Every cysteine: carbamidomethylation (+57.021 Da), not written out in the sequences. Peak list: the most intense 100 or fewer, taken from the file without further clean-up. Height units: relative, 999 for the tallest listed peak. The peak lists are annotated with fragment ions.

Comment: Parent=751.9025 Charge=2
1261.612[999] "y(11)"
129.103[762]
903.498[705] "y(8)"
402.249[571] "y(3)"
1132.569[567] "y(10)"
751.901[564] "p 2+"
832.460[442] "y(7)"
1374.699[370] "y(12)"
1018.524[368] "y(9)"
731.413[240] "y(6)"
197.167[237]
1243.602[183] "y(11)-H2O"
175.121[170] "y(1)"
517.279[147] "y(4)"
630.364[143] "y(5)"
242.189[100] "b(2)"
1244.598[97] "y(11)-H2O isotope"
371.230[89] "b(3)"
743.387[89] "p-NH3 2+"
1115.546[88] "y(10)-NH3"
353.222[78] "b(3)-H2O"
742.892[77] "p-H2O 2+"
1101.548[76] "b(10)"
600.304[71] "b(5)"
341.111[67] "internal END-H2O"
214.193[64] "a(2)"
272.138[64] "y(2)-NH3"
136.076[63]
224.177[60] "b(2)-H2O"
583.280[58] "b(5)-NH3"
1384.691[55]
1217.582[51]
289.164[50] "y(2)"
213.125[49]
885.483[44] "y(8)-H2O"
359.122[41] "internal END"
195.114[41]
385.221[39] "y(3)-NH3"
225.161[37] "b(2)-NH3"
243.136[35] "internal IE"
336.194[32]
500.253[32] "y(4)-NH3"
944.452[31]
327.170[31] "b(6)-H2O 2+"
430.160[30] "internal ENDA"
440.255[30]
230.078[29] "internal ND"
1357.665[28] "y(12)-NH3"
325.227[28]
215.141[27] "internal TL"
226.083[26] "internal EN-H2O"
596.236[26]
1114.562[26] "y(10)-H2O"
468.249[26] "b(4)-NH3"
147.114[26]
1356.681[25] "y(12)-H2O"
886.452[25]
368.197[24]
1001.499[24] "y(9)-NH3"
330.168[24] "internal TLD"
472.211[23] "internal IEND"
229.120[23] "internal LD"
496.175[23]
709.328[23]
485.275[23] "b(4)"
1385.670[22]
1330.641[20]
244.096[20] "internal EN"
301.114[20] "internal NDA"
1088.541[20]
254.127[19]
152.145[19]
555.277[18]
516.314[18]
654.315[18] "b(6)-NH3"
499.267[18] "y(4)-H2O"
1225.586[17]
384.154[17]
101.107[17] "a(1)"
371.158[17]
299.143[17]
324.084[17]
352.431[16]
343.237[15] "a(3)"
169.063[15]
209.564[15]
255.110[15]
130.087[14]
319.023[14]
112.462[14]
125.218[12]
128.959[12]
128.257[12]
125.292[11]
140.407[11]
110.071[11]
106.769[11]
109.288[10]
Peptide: KIENDATTLDLNR
Estimated probability: 0.99
Mods: none
Precursor mass error: +11.2 ppm
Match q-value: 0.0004

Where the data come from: Proteins were proteolysed with trypsin. Acquisition: HCD on Orbitrap Fusion Lumos.